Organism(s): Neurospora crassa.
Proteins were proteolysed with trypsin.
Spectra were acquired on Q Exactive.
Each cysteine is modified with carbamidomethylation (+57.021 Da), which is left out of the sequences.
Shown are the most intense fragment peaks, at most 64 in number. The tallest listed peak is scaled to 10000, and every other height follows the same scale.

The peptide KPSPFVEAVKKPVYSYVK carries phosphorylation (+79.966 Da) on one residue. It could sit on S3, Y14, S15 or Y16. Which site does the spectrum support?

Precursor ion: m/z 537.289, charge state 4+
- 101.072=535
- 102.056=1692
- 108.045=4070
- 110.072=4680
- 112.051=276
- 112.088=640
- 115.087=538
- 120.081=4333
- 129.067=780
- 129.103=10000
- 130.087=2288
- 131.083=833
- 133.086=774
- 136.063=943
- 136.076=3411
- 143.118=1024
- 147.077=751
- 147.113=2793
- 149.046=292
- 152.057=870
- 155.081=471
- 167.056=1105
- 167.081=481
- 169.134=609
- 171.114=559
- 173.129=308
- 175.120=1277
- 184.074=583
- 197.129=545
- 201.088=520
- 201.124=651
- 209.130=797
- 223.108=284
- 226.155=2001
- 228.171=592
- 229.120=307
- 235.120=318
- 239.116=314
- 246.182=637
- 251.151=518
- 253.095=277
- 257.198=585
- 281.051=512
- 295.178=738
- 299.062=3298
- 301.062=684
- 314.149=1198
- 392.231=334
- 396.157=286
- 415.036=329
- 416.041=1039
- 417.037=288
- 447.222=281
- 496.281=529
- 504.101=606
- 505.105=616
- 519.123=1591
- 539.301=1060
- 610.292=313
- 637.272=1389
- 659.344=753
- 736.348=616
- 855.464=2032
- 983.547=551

With the modification at S3, the peptide reads KPS[+79.9663]PFVEAVKKPVYSYVK. Evidence: b5 at 637.272, y5 at 659.344 and y7 at 855.464. Fits S3. Does not fit Y14. The ion evidence from b5 at 637.272, y5 at 659.344 and y7 at 855.464 matches a modified S3 and not a modification on S15. Placement on S3 fits b5 at 637.272, y5 at 659.344 and y7 at 855.464; placement on Y16 does not.

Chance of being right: 99%
Peak assignments: 102.056 is imm E, 120.081 is imm F, 129.103 is y1-H2O, 130.087 is y1-NH3, 136.076 is imm Y, 147.113 is y1, 209.130 is b2-NH3, 226.155 is b2, 228.171 is y2-H2O, 246.182 is y2, 295.178 is b3-H3PO4, 392.231 is b4-H3PO4, 447.222 is int(FVEA), 496.281 is y4, 539.301 is b5-H3PO4, 610.292 is int(PVYSY), 637.272 is b5, 659.344 is y5, 736.348 is b6, 855.464 is y7, 983.547 is y8